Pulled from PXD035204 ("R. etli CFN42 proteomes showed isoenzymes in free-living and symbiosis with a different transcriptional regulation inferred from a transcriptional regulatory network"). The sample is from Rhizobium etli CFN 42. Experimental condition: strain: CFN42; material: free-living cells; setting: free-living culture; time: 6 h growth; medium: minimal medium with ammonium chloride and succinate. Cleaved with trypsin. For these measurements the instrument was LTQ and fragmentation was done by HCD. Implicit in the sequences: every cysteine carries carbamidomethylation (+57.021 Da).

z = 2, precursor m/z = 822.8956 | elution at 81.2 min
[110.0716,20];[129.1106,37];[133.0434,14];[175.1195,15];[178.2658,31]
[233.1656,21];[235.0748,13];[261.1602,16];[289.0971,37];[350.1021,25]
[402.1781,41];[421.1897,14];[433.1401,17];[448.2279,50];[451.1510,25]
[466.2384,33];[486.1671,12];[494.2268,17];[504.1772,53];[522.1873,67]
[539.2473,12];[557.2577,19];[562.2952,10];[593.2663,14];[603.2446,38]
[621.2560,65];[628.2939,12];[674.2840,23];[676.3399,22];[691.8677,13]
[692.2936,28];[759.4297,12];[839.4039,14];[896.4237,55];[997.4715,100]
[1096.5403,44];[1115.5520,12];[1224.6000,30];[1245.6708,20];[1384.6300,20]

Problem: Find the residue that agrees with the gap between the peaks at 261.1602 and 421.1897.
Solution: They sit 160.0295 apart, and that matches cysteine (C) with carbamidomethylation (residue mass 160.0306).

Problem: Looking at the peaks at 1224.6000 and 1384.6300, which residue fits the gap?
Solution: Subtraction gives 160.0300, which matches the residue mass of cysteine (C) with carbamidomethylation (160.0306).

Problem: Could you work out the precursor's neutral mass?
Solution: Neutral mass = 2 × (m/z − 1.00728) = 1643.777 Da.

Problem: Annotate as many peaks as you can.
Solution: imm. C(cam) at 133.04; y1 at 175.12; a2 at 233.17; b2 at 261.16; b3 at 421.19; y5 at 562.30; y6 at 676.34; y7 at 839.40; y8 at 896.42; y9 at 997.47; y10 at 1096.54; y11 at 1224.60; y12 at 1384.63

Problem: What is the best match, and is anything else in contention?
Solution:
1. IFCQVTGYNGTTQR | firm, 99%

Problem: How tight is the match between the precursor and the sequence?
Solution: Calculated m/z: 822.8936; error: +2.5 ppm.

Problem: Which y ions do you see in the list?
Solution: y1, y5, y6, y7, y8, y9, y10, y11 and y12.